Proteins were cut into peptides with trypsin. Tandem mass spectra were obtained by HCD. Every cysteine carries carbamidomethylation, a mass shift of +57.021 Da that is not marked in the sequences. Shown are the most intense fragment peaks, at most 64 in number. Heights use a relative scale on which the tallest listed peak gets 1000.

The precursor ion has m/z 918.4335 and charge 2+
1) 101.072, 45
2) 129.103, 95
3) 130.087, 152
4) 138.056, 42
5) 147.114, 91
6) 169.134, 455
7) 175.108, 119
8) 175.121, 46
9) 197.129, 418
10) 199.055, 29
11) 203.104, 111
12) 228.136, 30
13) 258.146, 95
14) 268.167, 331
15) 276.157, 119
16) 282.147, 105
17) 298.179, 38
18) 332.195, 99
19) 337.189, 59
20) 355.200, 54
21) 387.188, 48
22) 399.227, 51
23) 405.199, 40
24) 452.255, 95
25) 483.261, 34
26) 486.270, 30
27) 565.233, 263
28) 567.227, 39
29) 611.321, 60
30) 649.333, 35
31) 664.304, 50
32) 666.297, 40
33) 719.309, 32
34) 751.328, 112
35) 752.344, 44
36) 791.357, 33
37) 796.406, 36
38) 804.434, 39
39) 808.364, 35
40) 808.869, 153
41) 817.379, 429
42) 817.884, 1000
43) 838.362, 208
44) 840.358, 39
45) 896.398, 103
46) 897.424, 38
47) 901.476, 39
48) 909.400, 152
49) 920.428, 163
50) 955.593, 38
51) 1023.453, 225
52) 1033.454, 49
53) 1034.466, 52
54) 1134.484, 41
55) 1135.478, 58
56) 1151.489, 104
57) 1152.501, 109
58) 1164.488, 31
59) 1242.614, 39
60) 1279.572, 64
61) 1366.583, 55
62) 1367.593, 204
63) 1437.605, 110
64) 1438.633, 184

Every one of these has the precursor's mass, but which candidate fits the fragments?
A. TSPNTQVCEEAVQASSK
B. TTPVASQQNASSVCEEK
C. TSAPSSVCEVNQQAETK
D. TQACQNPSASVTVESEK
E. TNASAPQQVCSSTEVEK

Answer: B
Matched fragment ions of the b and y series: 1 for A, 17 for B, 1 for C, 2 for D and 2 for E.

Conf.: 0.99
Labelled peaks:
imm(Q) 101.072
y1-H2O 129.103
y1-NH3 130.087
y1 147.114
internal PV-CO 169.134
a2 175.108
internal PV 197.129
b2 203.104
y2-H2O 258.146
internal PVA 268.167
y2 276.157
b3-H2O 282.147
internal TPV 298.179
internal PVAS 355.200
y3-H2O 387.188
b4 399.227
y3 405.199
b5-H2O 452.255
internal PVASQ 483.261
y4 565.233
internal PVASQQ 611.321
y5 664.304
y13(2+) 719.309
y6 751.328
y15-H2O(2+) 808.364
y15-NH3(2+) 808.869
y15(2+) 817.379
y7 838.362
y8 909.400
y9 1023.453
y10-NH3 1134.484
y10 1151.489
y10 13C 1152.501
y11 1279.572
y12 1366.583
y13 1437.605